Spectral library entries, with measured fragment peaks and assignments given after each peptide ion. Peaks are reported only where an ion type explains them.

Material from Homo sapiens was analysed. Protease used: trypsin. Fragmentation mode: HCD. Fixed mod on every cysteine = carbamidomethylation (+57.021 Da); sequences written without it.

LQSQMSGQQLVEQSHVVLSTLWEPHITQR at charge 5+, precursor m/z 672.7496
101.072; I=19 = imm Q
104.053; I=12 = imm M
110.072; I=5 = imm H
145.061; I=7 = int(SG)
159.092; I=35 = imm W
175.119; I=8 = y1+
185.165; I=8 = int(LV-CO)
186.088; I=17 = int(GQ)
201.124; I=5 = int(LS)
213.160; I=5 = int(LV)
214.155; I=7 = a2+
216.098; I=18 = int(QS)
225.124; I=10 = b2-NH3+
235.120; I=8 = int(PH)
242.150; I=36 = b2+
273.120; I=12 = int(SGQ)
316.130; I=5 = int(WE)
327.688; I=11 = y5++
329.182; I=5 = b3+
347.139; I=7 = int(SQM)
376.215; I=67 = y6++
401.179; I=4 = int(SGQQ)
404.226; I=15 = y3+
431.731; I=9 = y7-H2O++
439.234; I=6 = b4-H2O+
440.736; I=6 = y7++
457.241; I=16 = b4+
517.310; I=16 = y4+
533.777; I=15 = y8++
588.282; I=16 = b5+
590.321; I=6 = y9++
635.011; I=5 = y16+++
640.841; I=4 = y10++
654.369; I=9 = y5+
657.302; I=5 = b6-H2O+
675.312; I=8 = b6+
684.358; I=6 = y11++
684.860; I=7 = y11++ M+1
720.713; I=18 = y18+++
732.334; I=5 = b7+
740.901; I=7 = y12++
751.422; I=100 = y6+
753.735; I=35 = y19+++
790.435; I=9 = y13++
791.430; I=24 = y20+++
834.116; I=5 = y21+++
839.969; I=5 = y14++
860.393; I=9 = b8+
880.464; I=31 = y7+
952.012; I=4 = y16++
971.428; I=5 = b9-NH3+
988.455; I=10 = b9+
1066.545; I=32 = y8+
1080.569; I=5 = y18++
1179.630; I=6 = y9+
1367.716; I=5 = y11+
Conf.: 99%

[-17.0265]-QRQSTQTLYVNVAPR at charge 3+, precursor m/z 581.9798
136.076; I=68 = imm Y
175.120; I=17 = y1+
186.124; I=6 = int(VN-CO)
187.145; I=6 = int(TL-CO)
212.104; I=5 = int(TQ-H2O)
214.119; I=10 = int(VN)
215.140; I=3 = int(TL)
216.099; I=5 = int(QS)
230.115; I=3 = int(TQ)
235.145; I=14 = int(YV-CO)
255.145; I=20 = y2-NH3+
263.140; I=4 = int(YV)
268.140; I=3 = b2+
272.173; I=27 = y2+
283.640; I=5 = b5-H2O++
326.182; I=5 = y3-NH3+
343.209; I=39 = y3+
347.667; I=2 = b6-H2O++
377.183; I=5 = int(YVN)
396.200; I=4 = b3+
398.192; I=45 = b7-H2O++
407.197; I=26 = b7++
442.278; I=27 = y4+
454.734; I=13 = b8-H2O++
463.739; I=6 = b8++
483.233; I=4 = b4+
539.296; I=7 = y5-NH3+
556.323; I=93 = y5+
566.269; I=11 = b5-H2O+
584.282; I=14 = b5+
638.363; I=4 = y6-NH3+
655.390; I=76 = y6+
666.359; I=5 = y12-NH3++
712.339; I=30 = b6+
785.392; I=9 = a7+
795.375; I=50 = b7-H2O+
801.427; I=7 = y7-NH3+
813.387; I=56 = b7+
818.453; I=100 = y7+
898.475; I=16 = a8+
909.448; I=5 = b8-NH3+
926.472; I=62 = b8+
931.544; I=11 = y8+
1032.585; I=9 = y9+
1061.546; I=9 = a9+
1072.516; I=4 = b9-NH3+
1089.535; I=31 = b9+
1160.616; I=2 = a10+
1188.606; I=6 = b10+
1302.642; I=5 = b11+
Conf.: 99%

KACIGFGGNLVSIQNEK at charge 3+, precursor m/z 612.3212
129.102; I=12 = y1-H2O+
147.113; I=6 = y1+
172.071; I=4 = int(GN)
173.128; I=8 = int(SI-CO)
187.107; I=3 = int(VS)
200.139; I=3 = b2+
201.123; I=5 = int(SI)
229.093; I=6 = int(GGN)
232.074; I=5 = int(AC)
242.149; I=2 = int(IQ)
243.108; I=5 = int(QN)
258.144; I=2 = y2-H2O+
274.120; I=2 = int(CI)
331.144; I=5 = int(CIG)
342.176; I=2 = int(GGNL)
372.151; I=5 = int(QNE)
373.170; I=3 = y3-NH3+
390.197; I=16 = y3+
443.225; I=2 = int(SIQN)
453.219; I=5 = b9++
457.248; I=2 = y8-NH3++
473.252; I=10 = b4+
500.245; I=8 = y4-H2O+
501.232; I=20 = y4-NH3+
509.758; I=10 = b10++
518.256; I=17 = y4+
530.273; I=6 = b5+
631.341; I=14 = y5+
677.340; I=12 = b6+
700.358; I=2 = y6-H2O+
701.346; I=7 = y6-NH3+
718.373; I=100 = y6+
734.367; I=2 = b7+
763.395; I=2 = a8+
791.384; I=12 = b8+
799.427; I=2 = y7-H2O+
817.437; I=53 = y7+
877.434; I=2 = a9+
905.427; I=58 = b9+
990.522; I=5 = a10+
1018.513; I=24 = b10+
1084.568; I=11 = y10-NH3+
Conf.: 99%

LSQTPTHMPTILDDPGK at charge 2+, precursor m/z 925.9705
129.103; I=7 = y1-H2O+
130.087; I=4 = y1-NH3+
147.113; I=9 = y1+
155.082; I=1 = int(PG)
185.092; I=3 = int(DP-CO)
186.124; I=2 = y2-H2O+
204.135; I=13 = y2+
212.104; I=4 = int(QT-H2O)
213.087; I=1 = int(DP)
215.139; I=1 = int(TI)
216.098; I=1 = int(SQ)
230.114; I=3 = int(QT)
269.106; I=1 = int(HM)
283.176; I=5 = y3-H2O+
301.188; I=100 = y3+
311.173; I=4 = b3-H2O+
317.146; I=1 = int(SQT)
329.184; I=2 = b3+
336.168; I=2 = int(PTH)
398.202; I=1 = y4-H2O+
412.221; I=4 = b4-H2O+
416.215; I=10 = y4+
430.233; I=6 = b4+
467.207; I=5 = int(PTHM)
531.243; I=7 = y5+
612.308; I=1 = y11++
644.330; I=8 = y6+
655.331; I=7 = int(PTILDD)
711.360; I=10 = y13++
737.395; I=4 = a7+
747.387; I=3 = b7-H2O+
748.374; I=1 = b7-NH3+
757.412; I=1 = y7+
761.888; I=5 = y14++
765.393; I=6 = b7+
816.906; I=1 = y15-H2O++
817.401; I=3 = y15-NH3++
825.908; I=1 = y15++
858.452; I=1 = y8+
860.420; I=2 = y16-H2O++
868.439; I=4 = a8+
869.439; I=6 = y16++
896.432; I=18 = b8+
916.962; I=9 = precursor-H2O++
955.511; I=28 = y9+
1076.524; I=2 = b10-H2O+
1086.556; I=12 = y10+
1094.533; I=2 = b10+
1207.618; I=4 = b11+
1223.607; I=6 = y11+
1320.707; I=4 = b12+
1324.667; I=3 = y12+
1404.699; I=1 = y13-NH3+
1421.717; I=16 = y13+
1435.732; I=8 = b13+
1522.752; I=3 = y14+
1532.749; I=5 = b14-H2O+
1550.756; I=32 = b14+
Conf.: 99%

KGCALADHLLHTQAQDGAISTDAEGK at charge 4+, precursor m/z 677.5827
101.071; I=28 = imm Q
102.055; I=14 = imm E
110.072; I=51 = imm H
129.102; I=100 = y1-H2O+
130.086; I=12 = y1-NH3+
147.113; I=20 = y1+
169.097; I=6 = b2-NH3+
186.123; I=10 = b2+
187.107; I=9 = y2-NH3+
204.134; I=23 = y2+
244.093; I=9 = int(DGA)
258.109; I=5 = int(AEG)
315.130; I=5 = int(AQD)
315.166; I=13 = y3-H2O+
333.177; I=4 = y3+
404.213; I=10 = y4+
427.203; I=5 = b8++
506.264; I=5 = b14+++
519.242; I=11 = y5+
606.296; I=10 = b17+++
608.818; I=4 = b11++
620.290; I=16 = y6+
650.335; I=5 = b12-H2O++
707.319; I=53 = y7+
716.342; I=12 = b7+
723.367; I=5 = b13++
758.888; I=13 = b14++
820.402; I=19 = y8+
853.397; I=5 = b8+
891.442; I=5 = y9+
944.468; I=6 = b18++
948.460; I=4 = y10+
1079.555; I=10 = b10+
Conf.: 99%

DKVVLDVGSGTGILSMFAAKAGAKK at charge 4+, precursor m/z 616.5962
120.082; I=29 = imm F
129.103; I=49 = y1-H2O+
130.087; I=10 = y1-NH3+
143.119; I=9 = int(GI-CO)
145.062; I=5 = int(GS)
147.113; I=19 = y1+
171.113; I=7 = int(GI)
171.150; I=8 = int(VV-CO)
187.109; I=12 = int(DV-CO)
199.145; I=9 = int(VV)
200.103; I=8 = int(AGA)
201.124; I=9 = int(LS)
215.104; I=5 = int(DV)
226.120; I=23 = b2-H2O+
229.119; I=11 = int(LD)
244.130; I=21 = b2+
275.209; I=5 = y2+
325.188; I=11 = b3-H2O+
335.693; I=6 = b6++
343.199; I=23 = b3+
403.269; I=8 = y4+
414.274; I=6 = a4+
427.255; I=9 = int(VVLD)
442.268; I=30 = b4+
446.277; I=8 = y9++
474.306; I=21 = y5+
511.797; I=11 = y10++
555.317; I=37 = y11++
602.403; I=11 = y6+
602.850; I=5 = y12-H2O++
611.856; I=77 = y12++
652.373; I=11 = b6-H2O+
668.398; I=17 = y13++
670.380; I=100 = b6+
673.441; I=16 = y7+
696.909; I=54 = y14++
744.475; I=23 = y8+
747.431; I=19 = y15++
766.937; I=14 = y16-H2O++
769.450; I=17 = b7+
775.943; I=35 = y16++
810.454; I=13 = y17-H2O++
819.460; I=22 = y17++
826.474; I=15 = b8+
838.964; I=42 = y18-H2O++
847.970; I=42 = y18++
848.470; I=69 = y18++ M+1
888.496; I=6 = y19-H2O++
891.546; I=30 = y9+
946.013; I=9 = y20-H2O++
970.523; I=6 = b10+
1022.587; I=15 = y10+
1109.620; I=30 = y11+
1222.703; I=23 = y12+
Conf.: 99%